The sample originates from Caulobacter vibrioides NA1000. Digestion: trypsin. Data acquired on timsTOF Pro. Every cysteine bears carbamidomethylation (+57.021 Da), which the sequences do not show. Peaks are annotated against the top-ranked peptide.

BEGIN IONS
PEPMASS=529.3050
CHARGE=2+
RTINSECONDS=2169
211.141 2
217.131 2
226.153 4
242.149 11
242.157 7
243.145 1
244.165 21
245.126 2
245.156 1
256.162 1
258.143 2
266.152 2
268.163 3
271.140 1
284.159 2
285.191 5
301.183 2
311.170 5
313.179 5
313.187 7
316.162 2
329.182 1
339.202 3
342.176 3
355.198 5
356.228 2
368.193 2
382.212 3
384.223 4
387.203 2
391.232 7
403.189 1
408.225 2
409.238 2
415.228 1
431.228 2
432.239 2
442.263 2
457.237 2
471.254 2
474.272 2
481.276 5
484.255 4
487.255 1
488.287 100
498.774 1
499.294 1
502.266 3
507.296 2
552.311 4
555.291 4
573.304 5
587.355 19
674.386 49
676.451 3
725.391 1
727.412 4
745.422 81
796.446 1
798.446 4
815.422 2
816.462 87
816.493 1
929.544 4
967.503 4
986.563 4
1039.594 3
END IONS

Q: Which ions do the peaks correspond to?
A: y2-H2O (226.15), b3 (242.15), y2 (244.17), internal PF (245.13), internal ASV (258.14), internal SVP-H2O (266.15), internal SVP (284.16), a4 (285.19), b4 (313.19), y6-NH3++ (329.18), internal ASVP (355.20), a5 (356.23), b5 (384.22), y3 (391.23), internal SVPF (431.23), b6 (471.25), y4 (488.29), b7-H2O (552.31), y5 (587.36), y6 (674.39), y7-H2O (727.41), y7 (745.42), y8-H2O (798.45), y8 (816.46), y9 (929.54), y10 (986.56)

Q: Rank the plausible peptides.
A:
1. AGLAASVPFPK (99%)

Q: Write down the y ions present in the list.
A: y2, y3, y4, y5, y6, y7, y8, y9 and y10.

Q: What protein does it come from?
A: 3-hydroxyacyl CoA dehydrogenase (CCNA_00123, A0A0H3C4J0), residues 213 to 223.

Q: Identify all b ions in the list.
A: b3, b4, b5 and b6.